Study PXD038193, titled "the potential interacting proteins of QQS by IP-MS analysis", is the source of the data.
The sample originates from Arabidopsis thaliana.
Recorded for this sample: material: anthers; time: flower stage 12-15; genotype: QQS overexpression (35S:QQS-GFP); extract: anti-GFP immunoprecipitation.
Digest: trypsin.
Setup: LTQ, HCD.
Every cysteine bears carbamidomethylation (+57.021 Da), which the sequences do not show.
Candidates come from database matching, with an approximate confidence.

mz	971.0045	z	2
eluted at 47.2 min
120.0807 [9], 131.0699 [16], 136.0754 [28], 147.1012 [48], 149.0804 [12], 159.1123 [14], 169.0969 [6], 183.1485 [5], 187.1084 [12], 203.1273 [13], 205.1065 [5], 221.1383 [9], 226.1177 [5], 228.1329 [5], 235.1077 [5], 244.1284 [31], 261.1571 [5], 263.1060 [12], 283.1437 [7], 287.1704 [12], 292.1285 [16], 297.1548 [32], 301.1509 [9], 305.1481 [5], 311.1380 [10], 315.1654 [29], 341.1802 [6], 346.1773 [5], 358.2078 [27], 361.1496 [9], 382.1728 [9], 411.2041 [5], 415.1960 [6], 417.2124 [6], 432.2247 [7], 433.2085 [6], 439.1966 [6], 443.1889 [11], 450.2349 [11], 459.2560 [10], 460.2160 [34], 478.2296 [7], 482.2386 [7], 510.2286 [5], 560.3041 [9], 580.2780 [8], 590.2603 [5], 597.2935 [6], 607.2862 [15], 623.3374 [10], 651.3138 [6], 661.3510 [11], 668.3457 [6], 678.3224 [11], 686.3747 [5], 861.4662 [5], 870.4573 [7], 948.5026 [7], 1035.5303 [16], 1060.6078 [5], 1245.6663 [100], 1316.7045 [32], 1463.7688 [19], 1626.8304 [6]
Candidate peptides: {"SVGAYFAPISSSLTTTPNK": "99%"}
Modifications: none; Molecular formula: C87H137N21O29; Intensity explained: 70%; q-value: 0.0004; Source protein: Myrosinase-binding protein 1 (MBP1, O65187); Residues: 141-159; Precursor neutral mass: 1939.994 Da; Residues whose order the peaks leave open: S1-V2, P8-I9, S12-L13, N18-K19
Fragment ions: 1245.67 (y12) | 460.22 (b5-H2O) | 1316.70 (y13) | 297.15 (b4-H2O) | 244.13 (b3) | 315.17 (b4) | 136.08 (imm. Y) | 358.21 (y3) | 1463.77 (y14) | 292.13 (internal GAY) | 1035.53 (y10) | 607.29 (b6-H2O) | 159.11 (a2) | 287.17 (a4) | 187.11 (b2) | 450.23 (a5) | 661.35 (y6) | 678.32 (b7-H2O) | 459.26 (y4) | 623.34 (y12 2+) | 311.14 (internal YF) | 382.17 (internal AYF) | 120.08 (imm. F) | 560.30 (y5) | 283.14 (internal YF-CO) | 478.23 (b5) | 948.50 (y9) | 341.18 (y3-NH3) | 439.20 (internal GAYF) | 1626.83 (y15) | 169.10 (b2-H2O) | 226.12 (b3-H2O) | 861.47 (y8) | 235.11 (internal AY) | 228.13 (internal VGA) | 261.16 (y2)